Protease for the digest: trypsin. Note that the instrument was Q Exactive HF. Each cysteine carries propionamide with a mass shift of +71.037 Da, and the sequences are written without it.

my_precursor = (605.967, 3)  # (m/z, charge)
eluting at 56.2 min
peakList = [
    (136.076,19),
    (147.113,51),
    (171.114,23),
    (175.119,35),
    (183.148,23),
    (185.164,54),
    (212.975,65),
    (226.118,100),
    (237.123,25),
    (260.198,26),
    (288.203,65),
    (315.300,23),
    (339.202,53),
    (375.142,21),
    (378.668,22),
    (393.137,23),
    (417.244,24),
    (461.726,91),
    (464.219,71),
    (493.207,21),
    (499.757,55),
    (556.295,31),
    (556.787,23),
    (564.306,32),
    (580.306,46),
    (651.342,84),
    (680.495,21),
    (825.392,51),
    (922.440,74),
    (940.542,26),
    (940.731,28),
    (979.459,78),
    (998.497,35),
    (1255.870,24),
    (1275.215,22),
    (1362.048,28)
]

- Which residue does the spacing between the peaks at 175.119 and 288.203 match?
  The gap amounts to 113.084; the matching residue is leucine or isoleucine (L/I) at residue mass 113.084.

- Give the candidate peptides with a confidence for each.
  AAPQPLQMGPCAYEIR [0.99]

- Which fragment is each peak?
  y1 at 175.119, y2 at 288.203, y3 at 417.244, y4 at 580.306, y5 at 651.342, y6 at 825.392, y7 at 922.440, y7^2 at 461.726, y8 at 979.459, int QPL at 339.202, imm Y at 136.076

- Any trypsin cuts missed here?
  Missed sites: 0.

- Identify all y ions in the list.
  y1, y2, y3, y4, y5, y6, y7 and y8.

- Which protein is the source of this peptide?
  Coiled-coil-helix-coiled-coil-helix domain containing 10 (CHCHD10, A0AAA9SC92), residues 93 to 108.